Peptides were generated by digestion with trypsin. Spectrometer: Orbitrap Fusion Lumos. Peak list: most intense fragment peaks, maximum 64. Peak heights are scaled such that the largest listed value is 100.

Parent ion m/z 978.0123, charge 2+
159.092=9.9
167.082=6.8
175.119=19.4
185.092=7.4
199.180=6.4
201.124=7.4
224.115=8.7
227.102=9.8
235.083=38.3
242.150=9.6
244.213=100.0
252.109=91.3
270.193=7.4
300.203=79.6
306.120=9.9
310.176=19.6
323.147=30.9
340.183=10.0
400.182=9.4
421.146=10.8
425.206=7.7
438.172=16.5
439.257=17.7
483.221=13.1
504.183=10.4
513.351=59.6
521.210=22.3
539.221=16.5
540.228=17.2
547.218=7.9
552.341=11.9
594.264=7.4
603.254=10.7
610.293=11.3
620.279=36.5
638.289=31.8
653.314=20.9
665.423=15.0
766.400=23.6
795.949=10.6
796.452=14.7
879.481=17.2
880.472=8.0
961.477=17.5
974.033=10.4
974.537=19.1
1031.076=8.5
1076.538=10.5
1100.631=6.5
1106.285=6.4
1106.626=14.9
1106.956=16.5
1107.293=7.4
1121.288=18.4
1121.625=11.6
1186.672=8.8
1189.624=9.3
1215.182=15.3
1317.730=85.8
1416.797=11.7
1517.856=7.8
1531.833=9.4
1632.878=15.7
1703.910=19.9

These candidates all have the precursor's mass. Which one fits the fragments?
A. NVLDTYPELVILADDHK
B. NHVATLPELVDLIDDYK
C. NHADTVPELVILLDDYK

Selected: C, NHADTVPELVILLDDYK.

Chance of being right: 99%
Matched peaks:
310.176: y2
425.206: y3
540.228: y4
653.314: y5
766.400: y6
879.481: y7
1317.730: y11
1416.797: y12
1517.856: y13
1632.878: y14
1703.910: y15
252.109: b2
323.147: b3
438.172: b4
539.221: b5
638.289: b6
1076.538: b10
1189.624: b11
235.083: b2-NH3
306.120: b3-NH3
421.146: b4-NH3
521.210: b5-H2O
620.279: b6-H2O
224.115: a2
610.293: a6
201.124: int. TV
227.102: int. PE
439.257: int. VPEL
552.341: int. PELVI
665.423: int. PELVIL